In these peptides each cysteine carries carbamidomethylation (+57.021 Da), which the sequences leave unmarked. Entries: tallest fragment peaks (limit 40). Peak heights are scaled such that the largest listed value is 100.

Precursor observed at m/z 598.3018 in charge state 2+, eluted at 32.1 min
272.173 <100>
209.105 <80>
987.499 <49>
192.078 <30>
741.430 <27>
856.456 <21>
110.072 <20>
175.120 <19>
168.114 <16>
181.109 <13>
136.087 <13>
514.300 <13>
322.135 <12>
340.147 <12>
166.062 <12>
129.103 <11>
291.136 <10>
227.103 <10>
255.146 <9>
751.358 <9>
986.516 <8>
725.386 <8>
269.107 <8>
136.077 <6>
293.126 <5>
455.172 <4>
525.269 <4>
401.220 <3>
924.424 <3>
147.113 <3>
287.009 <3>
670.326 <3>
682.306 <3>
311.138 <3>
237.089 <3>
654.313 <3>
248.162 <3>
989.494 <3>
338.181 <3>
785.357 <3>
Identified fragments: imm H 110.072, y1 175.120, a2 181.109, b2 209.105, int. EP 227.103, y2-NH3 255.146, int. HM 269.107, y2 272.173, b3-H2O 322.135, b3 340.147, y3 401.220, b4 455.172, y4 514.300, b6 682.306, y6 741.430, y7 856.456, b8 924.424, y8 987.499
Hits:
1) AHMN[Deamidated]NIIEPR - firm, 99%
Chemical formula: C50H82N16O16S; Precursor mass error: +6.3 ppm; Cleavages seen: 7 of 9; Taxon: Homo sapiens; Measured neutral mass: 1194.589 Da

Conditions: Organism(s): Homo sapiens. The sample was digested using trypsin. Note that fragmentation was by HCD.